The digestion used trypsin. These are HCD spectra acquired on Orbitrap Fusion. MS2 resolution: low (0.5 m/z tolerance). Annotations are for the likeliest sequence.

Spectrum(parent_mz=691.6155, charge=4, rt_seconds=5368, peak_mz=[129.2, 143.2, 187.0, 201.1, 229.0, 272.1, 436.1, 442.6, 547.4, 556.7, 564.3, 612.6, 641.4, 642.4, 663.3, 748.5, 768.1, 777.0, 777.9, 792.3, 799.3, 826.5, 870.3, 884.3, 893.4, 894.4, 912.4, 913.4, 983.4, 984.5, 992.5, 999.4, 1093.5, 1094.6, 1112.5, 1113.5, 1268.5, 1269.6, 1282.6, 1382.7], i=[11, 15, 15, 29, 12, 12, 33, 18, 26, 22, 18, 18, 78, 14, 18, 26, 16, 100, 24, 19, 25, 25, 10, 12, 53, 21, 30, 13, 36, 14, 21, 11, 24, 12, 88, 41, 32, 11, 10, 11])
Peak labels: 436.1 y4 | 564.3 y5 | 663.3 y6 | 792.3 y7 | 893.4 y8 | 992.5 y9 | 1093.5 y10 | 547.4 y10²⁺ | 641.4 y12²⁺ | 1382.7 y13 | 748.5 y14²⁺ | 777.0 y15²⁺ | 826.5 y16²⁺ | 884.3 y25³⁺ | 229.0 b2 | 799.3 b7 | 912.4 b8 | 983.4 b9 | 1112.5 b10 | 556.7 b10²⁺ | 1268.5 b12 | 201.1 a2 | 913.4 b8 13C | 984.5 b9 13C | 1094.6 y10 13C | 1113.5 b10 13C | 1269.6 b12 13C
Leading candidate: LDDVREALAEVGITGMTVTEVKGFGR (99%)
Molecular formula: C119H199N33O40S
Monoisotopic mass: 2762.4273 Da
Share of listed intensity explained: 81%
Cleavages seen: 17 of 25
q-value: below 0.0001
Observed mass: 2762.433 Da
Residues the ladder does not order: D3-A7, G15-M16, G23-R26